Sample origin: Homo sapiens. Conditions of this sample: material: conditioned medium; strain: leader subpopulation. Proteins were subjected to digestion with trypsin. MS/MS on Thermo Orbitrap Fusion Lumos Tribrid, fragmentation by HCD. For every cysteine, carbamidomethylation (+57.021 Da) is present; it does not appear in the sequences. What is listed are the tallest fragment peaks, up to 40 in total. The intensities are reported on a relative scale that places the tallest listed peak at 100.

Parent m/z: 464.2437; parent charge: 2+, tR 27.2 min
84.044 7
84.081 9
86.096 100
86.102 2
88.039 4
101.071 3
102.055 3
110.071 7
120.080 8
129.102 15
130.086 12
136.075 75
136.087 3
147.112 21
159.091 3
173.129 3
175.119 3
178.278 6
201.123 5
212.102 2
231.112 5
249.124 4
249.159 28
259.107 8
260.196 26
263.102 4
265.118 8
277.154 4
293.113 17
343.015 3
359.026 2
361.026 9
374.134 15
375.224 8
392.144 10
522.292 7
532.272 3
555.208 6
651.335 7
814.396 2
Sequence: LYEFDIK (confidence 0.99)
PTMs: none | Monoisotopic mass: 926.4749 Da | Precursor error: -2.2 ppm | Bond coverage: 6 of 6 | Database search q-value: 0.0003 | Neutral mass: 926.473 Da | Residues the ladder does not order: none
Fragment matches:
imm E-H2O	84.044
imm K-NH3	84.081
imm L/I	86.096
imm D	88.039
imm E	102.055
imm F	120.080
y1-H2O	129.102
y1-NH3	130.086
imm Y	136.075
y1	147.112
a2	249.159
y2	260.196
FD internal	263.102
YE-CO internal	265.118
b2	277.154
YE internal	293.113
EFD-H2O internal	374.134
y3	375.224
EFD internal	392.144
y4	522.292
YEFD internal	555.208
y5	651.335
y6	814.396